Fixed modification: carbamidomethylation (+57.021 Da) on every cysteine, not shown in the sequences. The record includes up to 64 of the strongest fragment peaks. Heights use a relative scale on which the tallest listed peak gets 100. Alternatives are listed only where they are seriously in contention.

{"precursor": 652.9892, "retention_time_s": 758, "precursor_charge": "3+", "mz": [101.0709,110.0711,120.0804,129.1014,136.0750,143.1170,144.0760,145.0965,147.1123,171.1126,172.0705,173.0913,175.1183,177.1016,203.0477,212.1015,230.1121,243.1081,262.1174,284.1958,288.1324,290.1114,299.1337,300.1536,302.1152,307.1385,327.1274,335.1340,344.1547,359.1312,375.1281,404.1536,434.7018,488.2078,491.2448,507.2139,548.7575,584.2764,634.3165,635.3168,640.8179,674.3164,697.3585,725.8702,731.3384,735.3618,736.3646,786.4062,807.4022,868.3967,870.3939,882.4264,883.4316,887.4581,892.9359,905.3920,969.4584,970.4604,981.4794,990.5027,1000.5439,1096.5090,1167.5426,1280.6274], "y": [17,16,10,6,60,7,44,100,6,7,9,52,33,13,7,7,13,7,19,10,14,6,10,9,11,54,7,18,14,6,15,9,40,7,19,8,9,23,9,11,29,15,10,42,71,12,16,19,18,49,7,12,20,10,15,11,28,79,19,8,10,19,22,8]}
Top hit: TAGNYGLLADIHGGAQQDR, 0.99
PTMs: none; Molecular formula: C82H129N27O29; Monoisotopic mass: 1955.9450 Da; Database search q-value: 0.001; Source protein: Probable flavin-containing monoamine oxidase A (maoA, Q54IT3); Protein positions: 190-208; Organism: Dictyostelium discoideum; Residues whose order the peaks leave open: T1-A2, G14-D18
Annotated peaks:
mz,ion
175.12,y1
674.32,y6
731.34,y7
868.40,y8
434.70,y8^2
981.48,y9
491.24,y9^2
1096.51,y10
548.76,y10^2
1167.54,y11
584.28,y11^2
1280.63,y12
640.82,y12^2
697.36,y13^2
725.87,y14^2
807.40,y15^2
892.94,y17^2
173.09,b2
230.11,b3
344.15,b4
507.21,b5
212.10,b3-18
327.13,b4-17
145.10,a2
143.12,internal-GL-28
144.08,internal-GN-28
171.11,internal-GL
172.07,internal-GN
243.11,internal-AGN
284.20,internal-GLL
300.15,internal-LAD
335.13,internal-GNY
101.07,imm. Q
110.07,imm. H
136.08,imm. Y

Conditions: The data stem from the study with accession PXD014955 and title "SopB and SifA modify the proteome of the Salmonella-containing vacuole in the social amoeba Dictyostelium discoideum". Organisms in this study: Dictyostelium discoideum and Salmonella enterica subsp. enterica serovar Typhimurium str. 14028S. Sample details: fraction: gel slice 6. Digestion: trypsin. Which instrument and fragmentation? Q Exactive and HCD.